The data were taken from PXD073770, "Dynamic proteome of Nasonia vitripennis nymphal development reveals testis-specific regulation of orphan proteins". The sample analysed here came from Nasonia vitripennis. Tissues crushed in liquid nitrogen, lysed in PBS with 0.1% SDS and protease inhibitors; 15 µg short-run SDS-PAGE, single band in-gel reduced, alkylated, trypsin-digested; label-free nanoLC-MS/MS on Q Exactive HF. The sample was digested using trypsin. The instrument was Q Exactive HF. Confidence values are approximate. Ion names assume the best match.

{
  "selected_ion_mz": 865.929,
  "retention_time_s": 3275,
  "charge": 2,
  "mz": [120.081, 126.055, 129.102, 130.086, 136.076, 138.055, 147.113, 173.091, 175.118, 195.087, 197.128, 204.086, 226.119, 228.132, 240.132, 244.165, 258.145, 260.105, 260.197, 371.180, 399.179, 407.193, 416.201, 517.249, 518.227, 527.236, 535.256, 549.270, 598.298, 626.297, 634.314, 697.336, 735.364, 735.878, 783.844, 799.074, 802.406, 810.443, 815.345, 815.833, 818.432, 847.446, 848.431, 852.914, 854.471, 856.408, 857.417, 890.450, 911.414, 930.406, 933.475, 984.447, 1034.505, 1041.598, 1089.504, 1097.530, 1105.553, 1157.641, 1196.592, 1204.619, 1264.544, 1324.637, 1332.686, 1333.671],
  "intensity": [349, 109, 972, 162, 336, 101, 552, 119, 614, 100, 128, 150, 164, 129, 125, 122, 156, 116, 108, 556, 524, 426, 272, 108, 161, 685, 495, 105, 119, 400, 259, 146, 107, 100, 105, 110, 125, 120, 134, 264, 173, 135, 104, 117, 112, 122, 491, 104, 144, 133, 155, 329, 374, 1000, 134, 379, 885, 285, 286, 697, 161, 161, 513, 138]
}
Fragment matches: 147.113: y1, 407.193: y3, 535.256: y4, 634.314: y5, 818.432: y7, 933.475: y8, 1034.505: y9, 1105.553: y10, 1204.619: y11, 1332.686: y12, 735.364: y13++, 399.179: b4, 527.236: b5, 626.297: b6, 697.336: b7, 984.447: b10, 1097.530: b11, 549.270: b11++, 1196.592: b12, 1324.637: b13, 129.102: y1-H2O, 130.086: y1-NH3, 258.145: y2-H2O, 517.249: y4-H2O, 518.227: y4-NH3, 371.180: a4, 857.417: precursor-NH3++, 173.091: AT internal, 195.087: GH internal, 228.132: QV internal, 260.105: QM internal, 120.081: imm F
ID: GFGHQVATDALVQMEK
Est. probability: 0.99
Competing matches: n/a
Elemental formula: C75H119N21O24S
Monoisotopic mass: 1729.8458 Da
Share of listed intensity explained: 65%
From protein: RNA-splicing ligase RtcB homolog (100123449, A0A7M7G7U7)
Position in protein: 265-280
Species: Nasonia vitripennis